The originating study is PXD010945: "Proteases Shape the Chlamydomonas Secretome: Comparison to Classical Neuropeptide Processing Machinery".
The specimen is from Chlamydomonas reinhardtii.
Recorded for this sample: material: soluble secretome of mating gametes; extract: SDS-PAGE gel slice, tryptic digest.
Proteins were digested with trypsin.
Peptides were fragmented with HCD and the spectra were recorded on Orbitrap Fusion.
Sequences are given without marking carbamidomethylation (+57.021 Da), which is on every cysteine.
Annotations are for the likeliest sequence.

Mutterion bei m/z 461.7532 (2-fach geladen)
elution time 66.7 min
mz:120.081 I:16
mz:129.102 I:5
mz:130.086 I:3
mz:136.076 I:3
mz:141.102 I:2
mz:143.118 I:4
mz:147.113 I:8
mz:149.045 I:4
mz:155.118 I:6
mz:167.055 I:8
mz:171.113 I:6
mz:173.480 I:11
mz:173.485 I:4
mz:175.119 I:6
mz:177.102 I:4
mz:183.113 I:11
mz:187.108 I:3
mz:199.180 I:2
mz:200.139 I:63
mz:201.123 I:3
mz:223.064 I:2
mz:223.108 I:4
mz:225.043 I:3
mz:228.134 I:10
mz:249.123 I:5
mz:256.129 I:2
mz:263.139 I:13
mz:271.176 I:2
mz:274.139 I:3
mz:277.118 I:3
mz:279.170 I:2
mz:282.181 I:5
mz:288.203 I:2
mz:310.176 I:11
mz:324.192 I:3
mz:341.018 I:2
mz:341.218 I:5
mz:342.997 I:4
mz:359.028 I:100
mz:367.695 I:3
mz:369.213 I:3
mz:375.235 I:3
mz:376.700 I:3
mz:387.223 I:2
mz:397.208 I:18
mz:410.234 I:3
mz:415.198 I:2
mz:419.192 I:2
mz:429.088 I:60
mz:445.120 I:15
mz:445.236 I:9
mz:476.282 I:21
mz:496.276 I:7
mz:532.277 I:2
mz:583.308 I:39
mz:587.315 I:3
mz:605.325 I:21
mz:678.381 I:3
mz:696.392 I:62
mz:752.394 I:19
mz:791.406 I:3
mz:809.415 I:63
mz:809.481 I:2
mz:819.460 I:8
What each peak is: y1+ +R (175.119), y2+ +L (288.203), y3+ +S (375.235), y4+ +T (476.282), y5+ +E (605.325), y6+ +F (752.394), y6++ (376.700), y7+ +G (809.415), b2+ +IG (171.113), y2-NH3+ (271.176), y5-H2O+ (587.315), y6-H2O++ (367.695), y7-H2O+ (791.406), a2+ (143.118), imm(F) (120.081)
Possible sequences:
1. IGFETSLR: 0.99
Calculated mass: 921.4920 Da; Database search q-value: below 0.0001; Protein: RuvB-like helicase (CHLRE_10g442700v5, A8II71); Residues: 392-399; Observed mass: 921.492 Da; Order taken from the database: none
Further peaks fit a co-eluting peptide: NLLSVSYK, charge 2, m/z 462.26; its peaks: y1+ (147.113), b2+ (228.134), y2+ (310.176), b3+ (341.218), y3+ (397.208), y4+ (496.276), y5+ (583.308), y6+ (696.392), y7+ (809.481)